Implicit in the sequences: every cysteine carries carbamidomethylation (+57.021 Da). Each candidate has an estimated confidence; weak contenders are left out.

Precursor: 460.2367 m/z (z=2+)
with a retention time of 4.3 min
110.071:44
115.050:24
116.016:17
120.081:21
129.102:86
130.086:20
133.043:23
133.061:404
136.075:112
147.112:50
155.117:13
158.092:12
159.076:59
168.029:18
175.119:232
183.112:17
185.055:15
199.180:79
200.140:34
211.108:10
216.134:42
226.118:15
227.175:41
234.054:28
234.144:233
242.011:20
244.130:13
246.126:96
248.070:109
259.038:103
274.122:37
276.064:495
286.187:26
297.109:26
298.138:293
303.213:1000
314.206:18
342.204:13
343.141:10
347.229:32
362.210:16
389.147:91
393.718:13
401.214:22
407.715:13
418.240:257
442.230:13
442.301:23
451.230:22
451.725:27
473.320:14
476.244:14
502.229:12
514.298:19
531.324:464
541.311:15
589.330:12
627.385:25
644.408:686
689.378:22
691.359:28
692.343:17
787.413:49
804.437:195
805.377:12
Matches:
* DCLIDKR (almost certain, 99%)
Formula: C37H66N12O13S; Monoisotopic mass: 918.4593 Da; Share of listed intensity explained: 68%; Bond coverage: 6 of 6; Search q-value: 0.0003; Precursor neutral mass: 918.459 Da; Residues the ladder does not order: none
Identified fragments: 133.043 C(cam) immonium, 158.092 y(1)-NH3, 175.119 y(1), 199.180 int LI-CO, 216.134 int DK-CO, 227.175 int LI, 244.130 int DK, 246.126 int CL-CO, 248.070 a(2), 274.122 int CL, 276.064 b(2), 286.187 y(2)-NH3, 303.213 y(2), 342.204 int LID, 389.147 b(3), 393.718 y(6)-H2O++, 401.214 y(3)-NH3, 418.240 y(3), 451.230 parent-H2O++, 451.725 parent-NH3++, 502.229 b(4), 514.298 y(4)-NH3, 531.324 y(4), 627.385 y(5)-NH3, 644.408 y(5), 787.413 y(6)-NH3, 804.437 y(6)

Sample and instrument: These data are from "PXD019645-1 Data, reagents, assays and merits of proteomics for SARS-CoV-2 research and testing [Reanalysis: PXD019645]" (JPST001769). Digestion: trypsin. MS used: Orbitrap Fusion Lumos.